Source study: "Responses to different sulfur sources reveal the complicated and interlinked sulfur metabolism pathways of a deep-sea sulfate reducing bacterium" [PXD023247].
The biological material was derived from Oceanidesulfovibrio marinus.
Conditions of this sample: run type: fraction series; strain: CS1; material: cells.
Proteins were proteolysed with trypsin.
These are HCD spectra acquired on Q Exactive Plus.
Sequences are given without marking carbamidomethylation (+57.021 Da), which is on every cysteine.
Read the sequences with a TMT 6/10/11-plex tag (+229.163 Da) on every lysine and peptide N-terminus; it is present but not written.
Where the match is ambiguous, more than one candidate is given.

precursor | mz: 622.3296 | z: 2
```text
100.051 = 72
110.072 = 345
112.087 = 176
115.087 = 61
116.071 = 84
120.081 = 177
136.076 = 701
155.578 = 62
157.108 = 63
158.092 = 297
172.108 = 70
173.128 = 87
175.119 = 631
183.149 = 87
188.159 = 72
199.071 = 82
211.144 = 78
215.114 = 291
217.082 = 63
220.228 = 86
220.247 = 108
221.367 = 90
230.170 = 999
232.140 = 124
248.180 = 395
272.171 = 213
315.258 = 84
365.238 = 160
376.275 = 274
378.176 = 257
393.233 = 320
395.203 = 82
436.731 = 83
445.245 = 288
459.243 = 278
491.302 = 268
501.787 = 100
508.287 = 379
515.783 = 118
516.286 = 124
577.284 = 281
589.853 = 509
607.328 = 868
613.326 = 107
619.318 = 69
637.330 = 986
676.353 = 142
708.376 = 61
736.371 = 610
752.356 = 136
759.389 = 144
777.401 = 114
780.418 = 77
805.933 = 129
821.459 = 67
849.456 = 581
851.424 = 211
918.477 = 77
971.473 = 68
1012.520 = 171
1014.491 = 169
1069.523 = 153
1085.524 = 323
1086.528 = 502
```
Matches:
* YVDELYGR (near certain, 99%)
Modifications: only the fixed ones
Chemical formula: C54[13C]4H87N12[15N]O17
Monoisotopic mass: 1242.6447 Da
Cleavages seen: 7 of 7
Residues the ladder does not order: none
Fragment ions: 175.119 -> y1, 232.140 -> y2, 395.203 -> y3, 508.287 -> y4, 637.330 -> y5, 752.356 -> y6, 851.424 -> y7, 393.233 -> b1, 607.328 -> b3, 736.371 -> b4, 849.456 -> b5, 1012.520 -> b6, 157.108 -> y1-H2O, 158.092 -> y1-NH3, 215.114 -> y2-NH3, 378.176 -> y3-NH3, 619.318 -> y5-H2O, 365.238 -> a1, 708.376 -> a4, 821.459 -> a5, 613.326 -> p-H2O++, 112.087 -> imm. R-NH3, 136.076 -> imm. Y, 230.170 -> intact tag